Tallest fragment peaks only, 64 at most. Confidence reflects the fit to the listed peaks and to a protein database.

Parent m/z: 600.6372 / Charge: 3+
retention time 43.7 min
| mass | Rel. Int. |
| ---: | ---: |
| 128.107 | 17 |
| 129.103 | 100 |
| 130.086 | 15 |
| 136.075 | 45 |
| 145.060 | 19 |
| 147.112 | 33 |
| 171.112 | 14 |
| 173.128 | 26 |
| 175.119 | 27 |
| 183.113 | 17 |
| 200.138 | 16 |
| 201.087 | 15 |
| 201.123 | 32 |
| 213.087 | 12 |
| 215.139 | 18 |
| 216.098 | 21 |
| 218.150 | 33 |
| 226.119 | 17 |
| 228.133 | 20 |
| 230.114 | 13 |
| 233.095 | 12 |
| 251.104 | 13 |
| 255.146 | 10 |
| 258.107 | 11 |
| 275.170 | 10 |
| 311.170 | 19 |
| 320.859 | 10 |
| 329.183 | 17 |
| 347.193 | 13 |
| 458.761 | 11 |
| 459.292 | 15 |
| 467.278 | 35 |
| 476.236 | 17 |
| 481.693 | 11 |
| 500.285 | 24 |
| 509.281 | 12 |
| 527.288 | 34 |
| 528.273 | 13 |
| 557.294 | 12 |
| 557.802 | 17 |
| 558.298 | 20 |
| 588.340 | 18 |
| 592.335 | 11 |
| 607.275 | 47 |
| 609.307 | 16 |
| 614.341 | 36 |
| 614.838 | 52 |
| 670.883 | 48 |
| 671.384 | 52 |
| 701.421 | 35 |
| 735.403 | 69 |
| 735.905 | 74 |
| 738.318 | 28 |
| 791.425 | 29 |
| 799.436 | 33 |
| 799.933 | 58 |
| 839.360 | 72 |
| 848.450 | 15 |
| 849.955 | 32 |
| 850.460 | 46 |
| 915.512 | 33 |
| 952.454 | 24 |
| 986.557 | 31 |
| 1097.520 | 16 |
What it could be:
#1 KAELKDYLTMMEEAK - 98%
PTMs: none
Calculated mass: 1798.8845 Da
Mass error: +2.9 ppm
From protein: Threonine--tRNA ligase (thrS, B0MD04)
Position in protein: 224-238
Observed mass: 1798.890 Da
Fragment ions: y1 at 147.112; y2 at 218.150; y3 at 347.193; y4 at 476.236; y5 at 607.275; y6 at 738.318; y7 at 839.360; y8 at 952.454; b2 at 200.138; b3 at 329.183; b7 at 848.450; y1-H2O at 129.103; y1-NH3 at 130.086; y2-NH3 at 201.123; b2-NH3 at 183.113; b3-H2O at 311.170; Y immonium at 136.075

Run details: Organisms in this study: Anaerostipes caccae and Pseudoramibacter alactolyticus. The sample: material: cells; time: mid-exponential phase. Enzyme used for proteolysis: trypsin. Instrument: Q Exactive (fragmentation by HCD).